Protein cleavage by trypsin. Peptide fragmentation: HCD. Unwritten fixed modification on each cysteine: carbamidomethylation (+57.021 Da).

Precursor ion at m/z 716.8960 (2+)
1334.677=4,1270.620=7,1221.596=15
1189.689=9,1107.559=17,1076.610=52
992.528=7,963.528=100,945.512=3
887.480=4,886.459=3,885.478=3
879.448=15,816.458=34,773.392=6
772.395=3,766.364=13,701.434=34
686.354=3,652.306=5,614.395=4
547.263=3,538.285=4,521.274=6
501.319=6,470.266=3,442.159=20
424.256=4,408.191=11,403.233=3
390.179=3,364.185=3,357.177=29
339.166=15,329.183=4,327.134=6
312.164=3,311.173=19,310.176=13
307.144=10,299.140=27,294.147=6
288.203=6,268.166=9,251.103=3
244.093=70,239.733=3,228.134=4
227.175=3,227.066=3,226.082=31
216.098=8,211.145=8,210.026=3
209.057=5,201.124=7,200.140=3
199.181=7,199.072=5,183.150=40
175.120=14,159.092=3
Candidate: ENIIFDSINVLR (prob. 99%)
PTMs: none; Calculated mass: 1431.7722 Da; Precursor mass error: +3.7 ppm; Cleavages seen: 9 of 11; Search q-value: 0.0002; Observed mass: 1431.777 Da; Stretches of unproven order: E1-N2, N9-V10
Peak assignments:
ion	m/z
y1	175.120
internal II-28	199.181
internal NI-28	200.140
internal SI	201.124
a2	216.098
b2-18	226.082
b2-17	227.066
internal II	227.175
internal NI	228.134
b2	244.093
y2	288.203
a3	329.183
b3-18	339.166
b3	357.177
b4	470.266
y4	501.319
y5	614.395
y6	701.434
y7	816.458
y8-18	945.512
y8	963.528
y9	1076.610
y10	1189.689
Looks chimeric with: YYDILNMLTCK (2+), giving y2 307.144, b2 327.134, y3 408.191, b3 442.159, y4 521.274, y6 766.364, y7 879.448, y8 992.528, y9 1107.559, y10 1270.620